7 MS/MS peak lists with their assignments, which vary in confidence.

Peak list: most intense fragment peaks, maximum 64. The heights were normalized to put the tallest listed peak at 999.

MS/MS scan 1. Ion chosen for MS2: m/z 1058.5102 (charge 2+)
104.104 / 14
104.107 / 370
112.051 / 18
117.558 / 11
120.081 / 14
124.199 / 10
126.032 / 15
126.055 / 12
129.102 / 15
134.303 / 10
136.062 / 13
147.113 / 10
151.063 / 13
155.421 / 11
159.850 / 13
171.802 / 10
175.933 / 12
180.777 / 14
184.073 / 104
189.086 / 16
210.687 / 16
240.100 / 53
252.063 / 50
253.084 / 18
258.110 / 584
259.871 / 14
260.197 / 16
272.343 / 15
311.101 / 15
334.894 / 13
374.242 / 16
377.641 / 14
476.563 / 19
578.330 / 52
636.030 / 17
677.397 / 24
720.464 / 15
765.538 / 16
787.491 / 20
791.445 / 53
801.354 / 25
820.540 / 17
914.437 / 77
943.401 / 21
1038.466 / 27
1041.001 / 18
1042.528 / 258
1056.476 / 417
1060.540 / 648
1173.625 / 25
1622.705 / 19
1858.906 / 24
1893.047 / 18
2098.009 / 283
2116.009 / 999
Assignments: nothing assigned
Peptide: none found

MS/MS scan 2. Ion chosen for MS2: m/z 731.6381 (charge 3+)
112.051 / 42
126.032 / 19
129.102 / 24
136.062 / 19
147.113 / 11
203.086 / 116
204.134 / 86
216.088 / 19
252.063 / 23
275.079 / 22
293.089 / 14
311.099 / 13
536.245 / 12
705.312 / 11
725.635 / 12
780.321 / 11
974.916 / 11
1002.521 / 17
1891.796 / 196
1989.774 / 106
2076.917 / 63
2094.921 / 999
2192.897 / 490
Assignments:
y1-H2O 129.102
y1 147.113
y2 204.134
b4 536.245
precursor-H2O(3+) 725.635
b6 780.321
b17-H3PO4(2+) 974.916
y9 1002.521
b16-H3PO4 1891.796
b16 1989.774
precursor 2192.897
Peptide: TRYDEDS(ph)EDELRGEVDGK
Estimated confidence: strong, 90%
Calculated monoisotopic mass: 2191.8907 Da

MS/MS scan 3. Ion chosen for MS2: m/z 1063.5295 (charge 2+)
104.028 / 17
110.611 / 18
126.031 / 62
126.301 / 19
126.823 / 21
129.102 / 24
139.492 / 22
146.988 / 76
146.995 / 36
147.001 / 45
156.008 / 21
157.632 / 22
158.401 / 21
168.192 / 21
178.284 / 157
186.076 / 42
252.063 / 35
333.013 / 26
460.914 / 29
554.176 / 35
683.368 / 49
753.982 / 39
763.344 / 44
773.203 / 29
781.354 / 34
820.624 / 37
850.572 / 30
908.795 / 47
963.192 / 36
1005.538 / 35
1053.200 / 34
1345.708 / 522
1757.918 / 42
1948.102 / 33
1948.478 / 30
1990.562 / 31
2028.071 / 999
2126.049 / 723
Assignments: nothing assigned
Peptide: unknown

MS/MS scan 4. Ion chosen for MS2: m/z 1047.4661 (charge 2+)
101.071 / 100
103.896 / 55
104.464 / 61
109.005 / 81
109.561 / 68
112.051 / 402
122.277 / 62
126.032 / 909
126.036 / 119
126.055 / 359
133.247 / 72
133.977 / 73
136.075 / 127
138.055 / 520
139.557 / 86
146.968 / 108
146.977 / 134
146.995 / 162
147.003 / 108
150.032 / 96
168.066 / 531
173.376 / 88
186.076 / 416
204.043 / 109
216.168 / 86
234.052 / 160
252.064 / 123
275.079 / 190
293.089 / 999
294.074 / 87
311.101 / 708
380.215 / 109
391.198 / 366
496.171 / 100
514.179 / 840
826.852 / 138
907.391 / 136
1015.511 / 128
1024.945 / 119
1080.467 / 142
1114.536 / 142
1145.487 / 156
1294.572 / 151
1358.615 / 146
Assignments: nothing assigned
Peptide: unidentified

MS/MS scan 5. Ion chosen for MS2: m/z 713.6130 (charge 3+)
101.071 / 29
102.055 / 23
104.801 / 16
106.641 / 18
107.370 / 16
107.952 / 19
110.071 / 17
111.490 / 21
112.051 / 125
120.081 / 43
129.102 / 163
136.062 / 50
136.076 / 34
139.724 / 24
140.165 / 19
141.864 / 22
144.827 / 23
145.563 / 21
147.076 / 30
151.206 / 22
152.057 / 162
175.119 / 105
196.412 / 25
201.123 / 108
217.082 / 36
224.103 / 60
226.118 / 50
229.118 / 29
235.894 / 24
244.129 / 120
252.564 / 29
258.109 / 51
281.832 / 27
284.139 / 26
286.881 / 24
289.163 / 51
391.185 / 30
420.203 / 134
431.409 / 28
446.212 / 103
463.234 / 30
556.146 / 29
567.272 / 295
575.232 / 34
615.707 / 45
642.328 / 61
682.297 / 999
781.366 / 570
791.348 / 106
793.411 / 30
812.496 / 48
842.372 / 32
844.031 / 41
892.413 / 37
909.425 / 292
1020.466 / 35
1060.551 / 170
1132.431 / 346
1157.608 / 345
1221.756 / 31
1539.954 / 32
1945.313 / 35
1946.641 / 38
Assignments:
imm. Q 101.071
imm. E 102.055
imm. F 120.081
y1 175.119
b2-H2O 226.118
b2 244.129
internal EQ 258.109
y4(2+) 284.139
y2 289.163
y6(2+) 391.185
y3 420.203
y7-H2O(2+) 446.212
y4 567.272
b10(2+) 615.707
y5 682.297
y6 781.366
y7 909.425
y8-H2O 1020.466
b10-H3PO4 1132.431
Peptide: KDPS(ph)PTNS(ph)NEQVDFMNR
Estimated confidence: moderate, 70%
Alternatives: KDPS(ph)PT(ph)NSNEQVDFMNR, very weak, 15%; KDPSPT(ph)NS(ph)NEQVDFMNR, very weak, 10%

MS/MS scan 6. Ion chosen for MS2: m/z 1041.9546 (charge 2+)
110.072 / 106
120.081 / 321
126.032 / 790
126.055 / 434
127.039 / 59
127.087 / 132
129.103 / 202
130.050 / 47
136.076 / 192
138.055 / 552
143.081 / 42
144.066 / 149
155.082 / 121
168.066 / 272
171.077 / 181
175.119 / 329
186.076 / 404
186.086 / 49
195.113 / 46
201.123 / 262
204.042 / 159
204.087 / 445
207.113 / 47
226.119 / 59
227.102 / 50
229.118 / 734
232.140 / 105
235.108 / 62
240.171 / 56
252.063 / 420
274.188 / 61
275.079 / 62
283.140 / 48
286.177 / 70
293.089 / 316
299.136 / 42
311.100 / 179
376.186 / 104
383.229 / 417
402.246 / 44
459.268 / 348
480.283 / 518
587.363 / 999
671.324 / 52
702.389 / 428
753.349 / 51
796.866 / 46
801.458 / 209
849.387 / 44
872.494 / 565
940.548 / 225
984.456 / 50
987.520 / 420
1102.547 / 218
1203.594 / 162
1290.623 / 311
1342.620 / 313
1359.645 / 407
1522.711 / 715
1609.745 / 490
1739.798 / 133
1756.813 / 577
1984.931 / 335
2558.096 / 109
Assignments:
imm. F 120.081
imm. Y 136.076
y1 175.119
internal GQ 186.086
a2 201.123
internal FS-CO 207.113
b2 229.118
internal FS 235.108
y2 274.188
b3 376.186
y3 402.246
y4 459.268
y5 587.363
y6 702.389
y7 801.458
y8 872.494
y9 987.520
y10 1102.547
y11 1203.594
y12 1290.623
y13-H3PO4 1359.645
y14-H3PO4 1522.711
y15-H3PO4 1609.745
y16-H3PO4 1756.813
Peptide: VEFSYS(ph)STDDAVDKGQVR
Estimated confidence: strong, 90%
Alternatives: VEFSYSS(ph)TDDAVDKGQVR, very weak, 5%
Calculated monoisotopic mass: 2081.8943 Da

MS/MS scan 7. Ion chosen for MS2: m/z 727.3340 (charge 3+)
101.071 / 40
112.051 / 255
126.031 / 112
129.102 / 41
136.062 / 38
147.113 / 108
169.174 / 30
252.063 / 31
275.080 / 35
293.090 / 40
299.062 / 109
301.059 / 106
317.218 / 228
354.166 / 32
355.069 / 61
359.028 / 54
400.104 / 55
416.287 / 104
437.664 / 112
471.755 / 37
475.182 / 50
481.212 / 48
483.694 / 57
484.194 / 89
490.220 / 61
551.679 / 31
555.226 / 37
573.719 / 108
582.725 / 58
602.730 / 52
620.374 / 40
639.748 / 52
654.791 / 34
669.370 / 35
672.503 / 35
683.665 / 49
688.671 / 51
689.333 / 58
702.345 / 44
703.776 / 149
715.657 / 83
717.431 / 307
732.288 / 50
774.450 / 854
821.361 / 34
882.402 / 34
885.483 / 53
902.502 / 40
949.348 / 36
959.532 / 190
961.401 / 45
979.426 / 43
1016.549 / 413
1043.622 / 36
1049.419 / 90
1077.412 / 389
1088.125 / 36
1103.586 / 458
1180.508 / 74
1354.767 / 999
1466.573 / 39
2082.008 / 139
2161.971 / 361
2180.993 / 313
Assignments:
imm. Q 101.071
y1-H2O 129.102
y1 147.113
y3 317.218
b6-H3PO4(2+) 354.166
y4 416.287
b7-H2O(2+) 437.664
y10-NH3(2+) 471.755
b8(2+) 475.182
b9-H3PO4(2+) 490.220
b10-H2O(2+) 573.719
b10(2+) 582.725
y6 620.374
b12(2+) 639.748
b13-H3PO4(2+) 654.791
b13(2+) 703.776
y7 717.431
b14(2+) 732.288
y8 774.450
y9-NH3 885.483
y9 902.502
b8 949.348
y10 959.532
b9-H3PO4 979.426
y11 1016.549
a9 1049.419
b9 1077.412
y12 1103.586
b12-H3PO4 1180.508
Peptide: (ac)-S(ph)HRNSTSGQSGGQGPGFVGIK
Estimated confidence: weak, 40%
Alternatives: (ac)-SHRNS(ph)TSGQSGGQGPGFVGIK, very weak, 30%; (ac)-SHRNST(ph)SGQSGGQGPGFVGIK, very weak, 20%

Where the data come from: The sample derives from Exaiptasia diaphana. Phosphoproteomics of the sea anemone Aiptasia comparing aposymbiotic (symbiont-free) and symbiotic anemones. Digestion was done with trypsin. Note that fragments of known charge are reported as if singly charged.